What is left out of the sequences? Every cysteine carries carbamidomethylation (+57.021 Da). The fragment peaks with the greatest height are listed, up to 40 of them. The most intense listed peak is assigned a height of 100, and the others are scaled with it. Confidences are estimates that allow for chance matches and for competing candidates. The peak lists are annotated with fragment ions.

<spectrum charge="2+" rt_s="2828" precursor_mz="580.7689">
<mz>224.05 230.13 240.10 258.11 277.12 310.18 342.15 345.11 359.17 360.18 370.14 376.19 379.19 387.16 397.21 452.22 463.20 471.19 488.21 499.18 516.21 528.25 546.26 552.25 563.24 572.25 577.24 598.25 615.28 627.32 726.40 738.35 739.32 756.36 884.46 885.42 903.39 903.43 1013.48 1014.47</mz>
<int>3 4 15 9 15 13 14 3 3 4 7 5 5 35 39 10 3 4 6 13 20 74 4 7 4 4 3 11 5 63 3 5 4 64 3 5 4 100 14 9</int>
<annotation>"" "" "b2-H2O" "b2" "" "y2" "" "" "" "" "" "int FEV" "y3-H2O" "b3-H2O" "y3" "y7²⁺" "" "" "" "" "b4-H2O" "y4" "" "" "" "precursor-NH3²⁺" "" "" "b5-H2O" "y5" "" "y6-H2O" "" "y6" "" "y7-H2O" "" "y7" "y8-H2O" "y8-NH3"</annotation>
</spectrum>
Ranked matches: {"EQFEVMSYK": "very high, 99%"}
Modifications: none; Chemical formula: C52H77N11O17S; Theoretical neutral mass: 1159.5220 Da; Share of listed intensity explained: 80%; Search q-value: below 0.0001; Source protein: Small ribosomal subunit protein uS10 (rpsJ, A5FMY2); Taxon: Flavobacterium johnsoniae; Observed mass: 1159.523 Da

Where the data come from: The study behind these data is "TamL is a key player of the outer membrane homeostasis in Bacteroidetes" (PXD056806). The sample was obtained from Flavobacterium johnsoniae. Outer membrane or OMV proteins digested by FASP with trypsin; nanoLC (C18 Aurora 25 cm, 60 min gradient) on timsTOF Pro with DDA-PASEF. Proteolysis: trypsin. MS used: timsTOF Pro.